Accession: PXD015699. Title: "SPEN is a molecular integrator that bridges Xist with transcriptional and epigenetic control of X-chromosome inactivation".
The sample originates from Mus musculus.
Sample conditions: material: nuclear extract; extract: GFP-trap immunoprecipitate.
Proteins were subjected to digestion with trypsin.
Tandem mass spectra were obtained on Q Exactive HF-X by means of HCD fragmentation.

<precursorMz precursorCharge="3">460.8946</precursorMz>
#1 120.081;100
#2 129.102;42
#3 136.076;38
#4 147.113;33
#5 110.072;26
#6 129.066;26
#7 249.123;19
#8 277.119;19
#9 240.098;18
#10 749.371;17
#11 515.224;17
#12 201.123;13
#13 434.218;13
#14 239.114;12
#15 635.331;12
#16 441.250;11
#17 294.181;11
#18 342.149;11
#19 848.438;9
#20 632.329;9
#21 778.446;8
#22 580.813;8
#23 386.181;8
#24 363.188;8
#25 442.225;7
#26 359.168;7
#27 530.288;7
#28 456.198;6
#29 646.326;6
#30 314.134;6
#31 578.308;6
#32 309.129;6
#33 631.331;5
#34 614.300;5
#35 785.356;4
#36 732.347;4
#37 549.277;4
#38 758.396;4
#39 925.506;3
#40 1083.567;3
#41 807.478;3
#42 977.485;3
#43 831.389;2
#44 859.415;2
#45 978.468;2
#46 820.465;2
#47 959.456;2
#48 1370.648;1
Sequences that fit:
  QQFEVNGHFFK, probability 0.99
Mods: none; Explained intensity: 65%; Cleavages seen: 8 of 10; Observed mass: 1379.662 Da; Residues the ladder does not order: Q1-F3
Ion assignments:
#1 120.081;100 <Imm-F>
#2 129.102;42 <y1-H2O>
#3 136.076;38 <none>
#4 147.113;33 <y1>
#5 110.072;26 <Imm-H>
#6 129.066;26 <none>
#7 249.123;19 <FE-CO internal>
#8 277.119;19 <FE internal>
#9 240.098;18 <b2-NH3>
#10 749.371;17 <y6>
#11 515.224;17 <b4-H2O>
#12 201.123;13 <none>
#13 434.218;13 <none>
#14 239.114;12 <b2-H2O>
#15 635.331;12 <y5>
#16 441.250;11 <y3>
#17 294.181;11 <y2>
#18 342.149;11 <none>
#19 848.438;9 <y7>
#20 632.329;9 <none>
#21 778.446;8 <none>
#22 580.813;8 <none>
#23 386.181;8 <b3-H2O>
#24 363.188;8 <none>
#25 442.225;7 <none>
#26 359.168;7 <none>
#27 530.288;7 <none>
#28 456.198;6 <NGHF internal>
#29 646.326;6 <none>
#30 314.134;6 <none>
#31 578.308;6 <y4>
#32 309.129;6 <NGH internal>
#33 631.331;5 <none>
#34 614.300;5 <none>
#35 785.356;4 <b7-H2O>
#36 732.347;4 <y6-NH3>
#37 549.277;4 <none>
#38 758.396;4 <none>
#39 925.506;3 <none>
#40 1083.567;3 <none>
#41 807.478;3 <none>
#42 977.485;3 <y8>
#43 831.389;2 <none>
#44 859.415;2 <none>
#45 978.468;2 <none>
#46 820.465;2 <none>
#47 959.456;2 <none>
#48 1370.648;1 <none>